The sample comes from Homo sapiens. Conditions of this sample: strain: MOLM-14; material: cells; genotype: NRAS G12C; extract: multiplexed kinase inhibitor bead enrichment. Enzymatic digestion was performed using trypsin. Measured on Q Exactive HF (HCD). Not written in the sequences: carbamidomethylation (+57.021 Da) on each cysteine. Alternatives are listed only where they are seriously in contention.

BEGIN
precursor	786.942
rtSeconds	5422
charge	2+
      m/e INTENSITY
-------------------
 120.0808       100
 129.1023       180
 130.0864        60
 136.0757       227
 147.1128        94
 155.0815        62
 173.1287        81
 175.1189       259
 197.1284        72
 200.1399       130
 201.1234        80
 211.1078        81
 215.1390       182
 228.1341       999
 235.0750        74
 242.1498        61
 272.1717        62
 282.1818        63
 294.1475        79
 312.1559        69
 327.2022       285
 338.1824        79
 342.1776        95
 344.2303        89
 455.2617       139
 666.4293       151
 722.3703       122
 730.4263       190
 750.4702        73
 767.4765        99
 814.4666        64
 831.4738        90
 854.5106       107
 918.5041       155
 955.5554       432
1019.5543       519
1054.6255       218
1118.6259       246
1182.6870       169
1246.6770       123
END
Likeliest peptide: LNVQVTSTPVIVM(+15.99)R (confidence 99%)
Calculated monoisotopic mass: 1571.8705 Da
Cleavages seen: 8 of 13
Protein: PAS domain-containing serine/threonine-protein kinase (PASK, Q96RG2)
Protein's organism: Homo sapiens
Order not shown by the fragments: L1-N2, P9-M13
Fragment assignments: 175.1189: y1; 730.4263: y6; 831.4738: y7; 918.5041: y8; 1019.5543: y9; 1118.6259: y10; 1246.6770: y11; 228.1341: b2; 327.2022: b3; 455.2617: b4; 666.4293: y6-64; 767.4765: y7-64; 854.5106: y8-64; 955.5554: y9-64; 1054.6255: y10-64; 1182.6870: y11-64; 211.1078: b2-17; 200.1399: a2; 173.1287: int(VT-28); 197.1284: int(PV); 201.1234: int(VT); 342.1776: int(NVQ)